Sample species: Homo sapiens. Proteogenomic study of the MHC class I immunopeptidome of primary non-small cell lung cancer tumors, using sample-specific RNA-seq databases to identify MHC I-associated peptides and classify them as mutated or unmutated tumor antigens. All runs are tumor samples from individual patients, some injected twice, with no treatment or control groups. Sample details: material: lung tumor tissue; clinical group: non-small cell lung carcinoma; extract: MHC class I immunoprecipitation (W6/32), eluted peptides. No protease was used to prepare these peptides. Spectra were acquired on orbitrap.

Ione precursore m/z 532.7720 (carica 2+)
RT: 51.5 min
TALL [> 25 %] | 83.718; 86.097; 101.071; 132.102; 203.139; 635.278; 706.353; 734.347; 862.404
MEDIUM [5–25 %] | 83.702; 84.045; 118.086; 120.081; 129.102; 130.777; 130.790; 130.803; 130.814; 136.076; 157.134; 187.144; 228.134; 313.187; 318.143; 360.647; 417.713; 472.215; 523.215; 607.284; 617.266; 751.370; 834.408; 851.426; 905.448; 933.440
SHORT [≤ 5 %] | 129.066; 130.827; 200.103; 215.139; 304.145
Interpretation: ERDAYVQAL
Probability: 99%
Competing matches: n/a
Elemental formula: C46H73N13O16; Monoisotopic mass: 1063.5298 Da; Error: -0.4 ppm; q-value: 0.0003; Precursor neutral mass: 1063.529 Da
Labelled peaks: y1 = 132.102 | y2 = 203.139 | b4 = 472.215 | b5 = 635.278 | b5++ = 318.143 | b6 = 734.347 | b7 = 862.404 | b8 = 933.440 | y3-H2O = 313.187 | b5-H2O = 617.266 | a5 = 607.284 | a6 = 706.353 | a7 = 834.408 | a8 = 905.448 | internal QA = 200.103 | internal VQ = 228.134 | imm E-H2O = 84.045 | imm L/I = 86.097 | imm Q = 101.071 | imm Y = 136.076